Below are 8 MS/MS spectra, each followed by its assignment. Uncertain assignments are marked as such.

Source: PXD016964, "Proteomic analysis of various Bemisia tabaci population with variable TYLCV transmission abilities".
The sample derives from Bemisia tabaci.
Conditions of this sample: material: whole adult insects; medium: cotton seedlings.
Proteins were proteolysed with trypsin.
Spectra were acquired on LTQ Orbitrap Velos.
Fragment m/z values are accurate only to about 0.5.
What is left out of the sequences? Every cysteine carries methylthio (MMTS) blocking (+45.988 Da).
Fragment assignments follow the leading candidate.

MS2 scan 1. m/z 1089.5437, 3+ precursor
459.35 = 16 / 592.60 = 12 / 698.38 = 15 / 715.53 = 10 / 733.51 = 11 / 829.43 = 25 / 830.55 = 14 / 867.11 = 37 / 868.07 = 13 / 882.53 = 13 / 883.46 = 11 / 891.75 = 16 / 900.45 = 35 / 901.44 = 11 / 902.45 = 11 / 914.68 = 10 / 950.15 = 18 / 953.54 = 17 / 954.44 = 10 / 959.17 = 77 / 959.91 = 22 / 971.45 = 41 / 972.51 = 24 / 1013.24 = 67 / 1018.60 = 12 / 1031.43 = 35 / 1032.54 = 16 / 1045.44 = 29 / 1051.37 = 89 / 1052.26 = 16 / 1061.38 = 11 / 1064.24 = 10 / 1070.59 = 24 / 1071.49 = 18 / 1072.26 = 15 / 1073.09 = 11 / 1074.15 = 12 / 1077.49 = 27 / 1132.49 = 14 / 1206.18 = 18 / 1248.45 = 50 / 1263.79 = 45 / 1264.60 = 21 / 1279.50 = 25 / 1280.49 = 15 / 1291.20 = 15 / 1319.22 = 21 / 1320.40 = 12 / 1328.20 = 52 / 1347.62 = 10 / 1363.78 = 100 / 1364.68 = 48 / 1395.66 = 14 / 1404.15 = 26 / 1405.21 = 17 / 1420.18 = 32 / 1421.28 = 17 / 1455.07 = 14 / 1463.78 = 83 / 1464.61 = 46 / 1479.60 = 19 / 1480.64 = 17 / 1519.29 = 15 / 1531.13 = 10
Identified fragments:
y4	459.35
y8	914.68
y10++	592.60
y12	1395.66
y12++	698.38
y15++	891.75
y20++	1206.18
y21++	1263.79
y22++	1328.20
y23++	1363.78
y24++	1420.18
y25++	1463.78
y27+++	1051.37
b22++	1291.20
b23++	1347.62
b24++	1404.15
Rank 1: NPQSLAEDELEEEKEEPDRLTQLLPQSK selected as M+1
ID confidence: highly likely
Runners-up: n/a

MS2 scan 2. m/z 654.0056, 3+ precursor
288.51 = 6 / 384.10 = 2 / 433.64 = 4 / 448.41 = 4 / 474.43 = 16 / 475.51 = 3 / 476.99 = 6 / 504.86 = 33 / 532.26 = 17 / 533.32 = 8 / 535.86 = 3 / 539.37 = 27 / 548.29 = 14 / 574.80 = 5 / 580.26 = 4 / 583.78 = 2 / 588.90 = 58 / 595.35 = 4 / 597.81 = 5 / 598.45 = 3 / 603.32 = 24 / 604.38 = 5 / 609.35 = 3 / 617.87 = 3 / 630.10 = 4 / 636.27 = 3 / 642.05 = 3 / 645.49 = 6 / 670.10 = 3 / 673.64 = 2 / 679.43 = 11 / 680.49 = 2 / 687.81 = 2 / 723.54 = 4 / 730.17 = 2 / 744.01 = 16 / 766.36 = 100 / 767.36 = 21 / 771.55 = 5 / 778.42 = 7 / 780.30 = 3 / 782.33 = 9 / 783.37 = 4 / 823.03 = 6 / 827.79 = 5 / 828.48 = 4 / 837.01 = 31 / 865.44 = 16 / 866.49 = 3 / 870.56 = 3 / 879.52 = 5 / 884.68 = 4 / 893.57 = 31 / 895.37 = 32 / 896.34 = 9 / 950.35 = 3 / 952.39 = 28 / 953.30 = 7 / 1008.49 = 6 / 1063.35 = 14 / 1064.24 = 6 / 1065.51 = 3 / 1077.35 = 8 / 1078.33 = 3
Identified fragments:
y4	474.43
y5	603.32
y11++	617.87
y17++	895.37
y18++	952.39
b14++	679.43
b15++	744.01
b17++	837.01
b18++	893.57
b11-H2O++	504.86
y4 iso1	475.51
y5 iso1	604.38
Rank 1: GNVGVSIVRSGEAMEQ[Deamidated]GLR
ID confidence: highly likely
Runners-up: n/a

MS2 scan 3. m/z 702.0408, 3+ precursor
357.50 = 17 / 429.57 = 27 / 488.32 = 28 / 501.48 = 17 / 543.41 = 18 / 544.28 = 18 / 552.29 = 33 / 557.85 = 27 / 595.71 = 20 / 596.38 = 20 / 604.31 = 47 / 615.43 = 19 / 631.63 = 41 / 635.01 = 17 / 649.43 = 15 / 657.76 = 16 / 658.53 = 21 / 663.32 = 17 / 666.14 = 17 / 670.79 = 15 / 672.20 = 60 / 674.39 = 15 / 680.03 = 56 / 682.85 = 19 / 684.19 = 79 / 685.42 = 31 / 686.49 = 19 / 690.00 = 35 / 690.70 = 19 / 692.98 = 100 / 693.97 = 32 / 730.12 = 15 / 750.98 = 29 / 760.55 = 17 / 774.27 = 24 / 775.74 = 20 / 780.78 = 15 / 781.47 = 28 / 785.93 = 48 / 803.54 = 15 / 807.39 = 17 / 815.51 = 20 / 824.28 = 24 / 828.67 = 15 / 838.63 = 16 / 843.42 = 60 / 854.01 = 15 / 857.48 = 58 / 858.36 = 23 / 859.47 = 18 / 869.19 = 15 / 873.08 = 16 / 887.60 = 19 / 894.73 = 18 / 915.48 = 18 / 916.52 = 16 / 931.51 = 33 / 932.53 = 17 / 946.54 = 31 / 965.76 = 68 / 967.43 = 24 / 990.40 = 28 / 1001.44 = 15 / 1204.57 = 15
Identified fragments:
y5	604.31
y7	760.55
y8	857.48
y10	1001.44
y10++	501.48
y11++	557.85
y16++	824.28
y19++	967.43
b10	990.40
b11++	552.29
b12++	595.71
b16++	750.98
b20++	965.76
b11-H2O++	543.41
b13-H2O++	615.43
y8 iso1	858.36
Rank 1: AVSSINN[Deamidated]FGVISGPGVTTQVR
ID confidence: about even
Runners-up: AVSSIN[Deamidated]NFGVISGPGVTTQVR - less likely

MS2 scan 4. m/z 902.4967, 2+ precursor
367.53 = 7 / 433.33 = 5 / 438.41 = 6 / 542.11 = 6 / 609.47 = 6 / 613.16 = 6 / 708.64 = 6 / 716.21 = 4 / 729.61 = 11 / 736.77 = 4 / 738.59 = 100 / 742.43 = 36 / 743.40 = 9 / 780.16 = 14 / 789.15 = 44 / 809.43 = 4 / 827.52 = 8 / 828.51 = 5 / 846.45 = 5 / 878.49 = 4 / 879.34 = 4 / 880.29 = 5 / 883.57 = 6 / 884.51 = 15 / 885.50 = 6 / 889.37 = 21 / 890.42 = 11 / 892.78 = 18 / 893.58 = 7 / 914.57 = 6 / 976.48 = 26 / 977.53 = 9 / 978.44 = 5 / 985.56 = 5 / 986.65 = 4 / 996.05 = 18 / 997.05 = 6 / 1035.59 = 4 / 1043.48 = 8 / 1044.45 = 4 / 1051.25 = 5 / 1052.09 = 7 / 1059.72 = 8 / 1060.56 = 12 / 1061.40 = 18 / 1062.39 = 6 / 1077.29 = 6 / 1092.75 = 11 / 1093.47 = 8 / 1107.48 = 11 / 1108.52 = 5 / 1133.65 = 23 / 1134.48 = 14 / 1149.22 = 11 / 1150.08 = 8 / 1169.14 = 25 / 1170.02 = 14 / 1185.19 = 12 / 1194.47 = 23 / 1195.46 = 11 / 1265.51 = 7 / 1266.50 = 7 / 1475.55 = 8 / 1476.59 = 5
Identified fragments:
y6	742.43
y7	889.37
y8	976.48
y9	1107.48
y10	1194.47
y11	1265.51
y13++	738.59
y14++	789.15
b6	609.47
b8	827.52
b9	914.57
b10	1061.40
b8-H2O	809.43
b10-H2O	1043.48
parent-H2O++	892.78
y6 iso1	743.40
b8 iso1	828.51
y7 iso1	890.42
y8 iso1	977.53
b10-H2O iso1	1044.45
b10 iso1	1062.39
y9 iso1	1108.52
y10 iso1	1195.46
y11 iso1	1266.50
Rank 1: LITPLASMSFPIVEER selected as M+1
ID confidence: almost certain
Runners-up: n/a

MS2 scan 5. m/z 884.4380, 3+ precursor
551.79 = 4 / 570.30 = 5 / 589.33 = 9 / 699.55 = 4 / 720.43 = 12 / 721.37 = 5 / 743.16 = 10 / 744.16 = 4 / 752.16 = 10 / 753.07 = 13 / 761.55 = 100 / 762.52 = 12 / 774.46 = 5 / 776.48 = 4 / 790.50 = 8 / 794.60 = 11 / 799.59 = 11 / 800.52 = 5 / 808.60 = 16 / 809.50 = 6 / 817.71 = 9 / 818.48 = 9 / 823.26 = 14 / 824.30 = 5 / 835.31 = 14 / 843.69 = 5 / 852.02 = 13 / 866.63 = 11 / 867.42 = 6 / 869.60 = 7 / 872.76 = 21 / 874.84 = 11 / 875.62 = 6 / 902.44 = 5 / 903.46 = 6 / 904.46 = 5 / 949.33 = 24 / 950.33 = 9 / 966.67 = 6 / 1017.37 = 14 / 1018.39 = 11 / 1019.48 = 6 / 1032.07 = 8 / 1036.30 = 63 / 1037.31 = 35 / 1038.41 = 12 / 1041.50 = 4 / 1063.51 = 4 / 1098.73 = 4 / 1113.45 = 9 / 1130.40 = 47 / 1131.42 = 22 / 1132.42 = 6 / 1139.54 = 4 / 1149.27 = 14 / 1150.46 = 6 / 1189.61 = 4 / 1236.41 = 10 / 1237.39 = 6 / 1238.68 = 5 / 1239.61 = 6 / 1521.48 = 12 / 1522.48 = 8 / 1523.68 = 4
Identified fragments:
y7	835.31
y8	949.33
y9	1036.30
y10	1149.27
y11	1236.41
y14	1521.48
y14++	761.55
y15++	817.71
y19++	1041.50
b5	570.30
b8	902.44
b9	1017.37
b10	1130.40
b16++	852.02
b19++	1032.07
b22++	1189.61
b10-NH3	1113.45
y14-H2O++ or b14++	752.16
b15++ or y15-H2O++	808.60
y8 iso1	950.33
b9 iso1	1018.39
y9 iso1	1037.31
y10 iso1	1150.46
y11 iso1	1237.39
y14 iso1	1522.48
Rank 1: LKNVDGFQDLPSTSISNDMSEVVR
ID confidence: almost certain
Runners-up: n/a

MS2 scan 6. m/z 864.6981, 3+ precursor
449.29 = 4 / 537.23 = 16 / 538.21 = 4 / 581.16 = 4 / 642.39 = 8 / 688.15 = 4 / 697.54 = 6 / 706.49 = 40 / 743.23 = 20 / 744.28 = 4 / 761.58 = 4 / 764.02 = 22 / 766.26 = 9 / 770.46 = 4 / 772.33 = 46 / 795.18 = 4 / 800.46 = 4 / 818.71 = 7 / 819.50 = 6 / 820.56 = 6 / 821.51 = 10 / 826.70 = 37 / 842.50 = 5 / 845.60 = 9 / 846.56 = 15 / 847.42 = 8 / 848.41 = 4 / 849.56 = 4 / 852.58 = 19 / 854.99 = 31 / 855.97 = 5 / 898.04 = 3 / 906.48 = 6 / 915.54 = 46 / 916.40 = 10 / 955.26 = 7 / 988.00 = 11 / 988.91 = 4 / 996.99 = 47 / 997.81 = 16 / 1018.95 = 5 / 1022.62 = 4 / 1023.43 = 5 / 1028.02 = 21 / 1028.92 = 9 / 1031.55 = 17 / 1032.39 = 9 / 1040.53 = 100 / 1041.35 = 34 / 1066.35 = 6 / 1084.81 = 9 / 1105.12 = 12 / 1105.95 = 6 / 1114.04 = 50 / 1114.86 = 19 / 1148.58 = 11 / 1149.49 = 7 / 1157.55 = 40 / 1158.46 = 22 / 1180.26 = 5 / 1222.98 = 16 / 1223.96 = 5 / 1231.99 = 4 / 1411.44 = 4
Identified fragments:
y4	537.23
y8	955.26
y11++	642.39
y12++	706.49
y13++	764.02
y14++	821.51
y16++	915.54
y17++	996.99
y18++	1040.53
y19++	1114.04
y19+++	743.23
y20++	1157.55
y20+++	772.33
y22+++	845.60
b11	1180.26
b14++	761.58
b19++	1028.02
b20++	1084.81
b22++	1222.98
y16-H2O++	906.48
y17-H2O++	988.00
y18-H2O++	1031.55
y19-H2O++	1105.12
y20-H2O++	1148.58
b6-H2O	581.16
b19-H2O++	1018.95
y21+++ or y7	826.70
y4 iso1	538.21
Rank 1: GGYSFSYTSDDKGRDESSDNFEK selected as M+1
ID confidence: almost certain
Runners-up: n/a

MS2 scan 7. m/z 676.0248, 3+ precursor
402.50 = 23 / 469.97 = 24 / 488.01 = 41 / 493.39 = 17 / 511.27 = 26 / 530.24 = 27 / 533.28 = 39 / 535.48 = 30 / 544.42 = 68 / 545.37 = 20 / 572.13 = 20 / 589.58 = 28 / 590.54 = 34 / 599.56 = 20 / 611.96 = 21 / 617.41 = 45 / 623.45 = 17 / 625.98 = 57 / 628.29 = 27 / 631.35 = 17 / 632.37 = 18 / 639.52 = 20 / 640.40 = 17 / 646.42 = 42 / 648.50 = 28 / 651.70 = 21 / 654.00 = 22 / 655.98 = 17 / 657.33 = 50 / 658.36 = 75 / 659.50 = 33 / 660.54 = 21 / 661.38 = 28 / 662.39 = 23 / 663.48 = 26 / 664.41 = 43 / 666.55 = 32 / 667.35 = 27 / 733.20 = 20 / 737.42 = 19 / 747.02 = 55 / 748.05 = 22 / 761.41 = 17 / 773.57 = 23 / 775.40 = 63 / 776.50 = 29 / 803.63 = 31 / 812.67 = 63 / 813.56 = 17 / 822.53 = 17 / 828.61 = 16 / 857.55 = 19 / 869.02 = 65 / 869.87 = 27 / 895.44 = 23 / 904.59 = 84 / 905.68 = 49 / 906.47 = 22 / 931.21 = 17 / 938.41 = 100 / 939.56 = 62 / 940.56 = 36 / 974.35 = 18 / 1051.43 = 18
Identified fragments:
y5	533.28
y6	646.42
y7	775.40
y8	938.41
y8++	469.97
y10++	590.54
b8	974.35
b8++	488.01
b9++	544.42
b12++	747.02
b13++	812.67
b14++	869.02
b15++	904.59
b15-H2O++	895.44
y11++ or b10++	625.98
y7 iso1	776.50
Rank 1: FRDDQIAQLYELMLAAK selected as M+1
ID confidence: almost certain
Runners-up: n/a

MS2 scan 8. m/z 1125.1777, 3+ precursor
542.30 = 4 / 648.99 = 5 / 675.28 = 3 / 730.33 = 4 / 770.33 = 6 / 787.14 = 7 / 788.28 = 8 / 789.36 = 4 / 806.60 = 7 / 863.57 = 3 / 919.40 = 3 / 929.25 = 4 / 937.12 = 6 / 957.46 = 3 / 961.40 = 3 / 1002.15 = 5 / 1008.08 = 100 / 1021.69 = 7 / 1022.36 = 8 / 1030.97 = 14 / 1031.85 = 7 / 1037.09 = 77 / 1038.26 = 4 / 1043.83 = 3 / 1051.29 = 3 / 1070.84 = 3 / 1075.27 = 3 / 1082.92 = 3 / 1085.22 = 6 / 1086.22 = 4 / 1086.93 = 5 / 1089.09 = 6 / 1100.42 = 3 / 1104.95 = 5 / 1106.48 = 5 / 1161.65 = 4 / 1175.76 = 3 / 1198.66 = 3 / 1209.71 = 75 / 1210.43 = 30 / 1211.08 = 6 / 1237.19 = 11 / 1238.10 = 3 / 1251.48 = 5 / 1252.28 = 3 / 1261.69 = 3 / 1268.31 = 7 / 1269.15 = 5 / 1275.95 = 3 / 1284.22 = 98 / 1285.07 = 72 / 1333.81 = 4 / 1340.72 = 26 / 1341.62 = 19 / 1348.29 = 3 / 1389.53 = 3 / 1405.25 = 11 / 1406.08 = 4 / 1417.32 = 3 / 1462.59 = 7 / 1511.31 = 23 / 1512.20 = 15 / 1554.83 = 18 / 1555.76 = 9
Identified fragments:
y8	863.57
y16++	929.25
y21++	1209.71
y22++	1284.22
y23++	1340.72
y24++	1405.25
y25++	1462.59
y26++	1511.31
y26+++	1008.08
y27+++	1037.09
b17++	957.46
b6-H2O	675.28
y27++ or y13-H2O	1554.83
Rank 1: TYSPDEICPCEGEGQVLYNYRPPLPLGNR selected as M+1
ID confidence: almost certain
Runners-up: n/a